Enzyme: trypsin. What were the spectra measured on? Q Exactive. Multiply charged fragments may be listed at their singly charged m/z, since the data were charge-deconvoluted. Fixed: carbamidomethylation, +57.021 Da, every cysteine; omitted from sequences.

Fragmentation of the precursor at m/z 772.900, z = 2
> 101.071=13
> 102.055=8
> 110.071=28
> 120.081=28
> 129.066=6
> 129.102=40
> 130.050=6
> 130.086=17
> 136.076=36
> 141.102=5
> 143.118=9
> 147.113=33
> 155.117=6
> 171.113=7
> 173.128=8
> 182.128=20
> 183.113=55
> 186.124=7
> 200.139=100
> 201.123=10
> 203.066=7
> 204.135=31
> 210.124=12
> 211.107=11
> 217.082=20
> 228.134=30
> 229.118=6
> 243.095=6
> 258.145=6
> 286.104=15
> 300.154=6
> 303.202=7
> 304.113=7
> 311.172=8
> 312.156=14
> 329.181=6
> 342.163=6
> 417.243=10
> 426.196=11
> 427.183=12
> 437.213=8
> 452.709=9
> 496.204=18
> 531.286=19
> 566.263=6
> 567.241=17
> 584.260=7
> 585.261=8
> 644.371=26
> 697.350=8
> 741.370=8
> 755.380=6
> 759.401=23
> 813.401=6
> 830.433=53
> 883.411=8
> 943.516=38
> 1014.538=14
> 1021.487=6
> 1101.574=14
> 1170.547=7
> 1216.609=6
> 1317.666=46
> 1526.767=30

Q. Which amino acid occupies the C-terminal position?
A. That is lysine (K).

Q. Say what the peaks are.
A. a1 = 101.071; y1-18 = 129.102; y1-17 = 130.086; y1 = 147.113; int VT-28 = 173.128; int VT-18 = 183.113; y2-18 = 186.124; a2 = 200.139; int VT = 201.123; int DS = 203.066; y2 = 204.135; b2-18 = 210.124; b2-17 = 211.107; int TD = 217.082; b2 = 228.134; int DL = 229.118; int TDS-18 = 286.104; int LAD = 300.154; y3 = 303.202; int TDS = 304.113; b3-18 = 311.172; b3-17 = 312.156; b3 = 329.181; y4 = 417.243; b4-18 = 426.196; b4-17 = 427.183; y5 = 531.286; b6-18 = 584.260; y6 = 644.371; b7-18 = 697.350; y7 = 759.401; y8-17 = 813.401; y8 = 830.433; b9-18 = 883.411; y9 = 943.516; y11 = 1101.574; y12 = 1216.609; y13 = 1317.666

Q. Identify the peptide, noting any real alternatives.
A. QVTDSALADLNNVGK, probability 99%

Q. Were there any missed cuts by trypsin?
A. None present.